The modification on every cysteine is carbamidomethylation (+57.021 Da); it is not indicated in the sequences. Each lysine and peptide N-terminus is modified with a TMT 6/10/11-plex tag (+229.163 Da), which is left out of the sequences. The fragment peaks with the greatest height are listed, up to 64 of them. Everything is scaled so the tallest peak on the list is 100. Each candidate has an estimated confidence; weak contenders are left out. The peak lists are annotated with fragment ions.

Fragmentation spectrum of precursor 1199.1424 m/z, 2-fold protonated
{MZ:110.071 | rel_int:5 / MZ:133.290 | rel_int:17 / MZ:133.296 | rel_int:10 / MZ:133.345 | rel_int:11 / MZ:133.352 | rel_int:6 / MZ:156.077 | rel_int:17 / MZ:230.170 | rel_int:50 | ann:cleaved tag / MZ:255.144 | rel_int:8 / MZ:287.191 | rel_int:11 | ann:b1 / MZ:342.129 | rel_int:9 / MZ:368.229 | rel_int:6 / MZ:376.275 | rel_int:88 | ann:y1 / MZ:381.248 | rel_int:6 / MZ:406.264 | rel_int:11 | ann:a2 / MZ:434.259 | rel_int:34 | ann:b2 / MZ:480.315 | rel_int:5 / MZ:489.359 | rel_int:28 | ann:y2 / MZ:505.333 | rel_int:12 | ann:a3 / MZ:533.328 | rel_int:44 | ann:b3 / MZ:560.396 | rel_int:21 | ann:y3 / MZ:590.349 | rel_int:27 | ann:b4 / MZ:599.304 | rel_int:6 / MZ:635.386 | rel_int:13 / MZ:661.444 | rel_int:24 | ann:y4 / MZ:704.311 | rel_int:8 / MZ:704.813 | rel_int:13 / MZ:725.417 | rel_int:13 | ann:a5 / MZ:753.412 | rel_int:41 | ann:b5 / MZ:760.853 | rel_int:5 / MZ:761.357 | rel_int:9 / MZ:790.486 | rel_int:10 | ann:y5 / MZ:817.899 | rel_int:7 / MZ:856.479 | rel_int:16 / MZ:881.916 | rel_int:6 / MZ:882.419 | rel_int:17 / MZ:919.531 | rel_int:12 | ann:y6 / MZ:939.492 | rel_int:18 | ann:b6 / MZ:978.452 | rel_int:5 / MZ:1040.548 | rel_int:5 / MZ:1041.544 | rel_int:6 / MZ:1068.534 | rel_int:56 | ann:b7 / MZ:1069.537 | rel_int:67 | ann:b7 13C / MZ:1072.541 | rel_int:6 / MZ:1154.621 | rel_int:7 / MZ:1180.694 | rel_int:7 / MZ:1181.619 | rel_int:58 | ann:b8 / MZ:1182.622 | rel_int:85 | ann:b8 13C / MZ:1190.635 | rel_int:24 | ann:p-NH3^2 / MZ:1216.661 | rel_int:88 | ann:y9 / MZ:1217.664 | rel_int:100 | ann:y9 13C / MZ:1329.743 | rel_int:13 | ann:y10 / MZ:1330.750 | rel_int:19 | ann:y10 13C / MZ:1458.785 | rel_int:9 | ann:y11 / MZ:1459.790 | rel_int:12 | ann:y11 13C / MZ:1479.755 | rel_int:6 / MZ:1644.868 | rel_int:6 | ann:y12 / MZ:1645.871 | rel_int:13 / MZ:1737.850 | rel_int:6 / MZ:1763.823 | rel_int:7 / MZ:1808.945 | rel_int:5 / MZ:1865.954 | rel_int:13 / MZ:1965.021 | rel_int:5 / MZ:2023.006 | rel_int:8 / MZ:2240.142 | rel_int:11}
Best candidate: GFVGYWEIPAEEETAIK (very high)
Modified residues: only the fixed ones; Chemical formula: C107[13C]8H171N21[15N]2O32; Monoisotopic mass: 2396.2670 Da; Precursor error: +1.4 ppm; Explained intensity: 76%; Backbone bonds with an ion: 14 of 16; Stretches of unproven order: P9-E11

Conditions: The sample was obtained from Oceanidesulfovibrio marinus. Cells lysed by sonication in 8 M urea; reduced, alkylated, trypsin digested; TMT labelled, pooled; high-pH reverse-phase fractionation; nanoLC-MS/MS on Q Exactive Plus, NSI positive mode, data-dependent acquisition. Experimental condition: run type: fraction series; strain: CS1; material: cells. Proteins were digested with trypsin. Which instrument and fragmentation? Q Exactive Plus and HCD.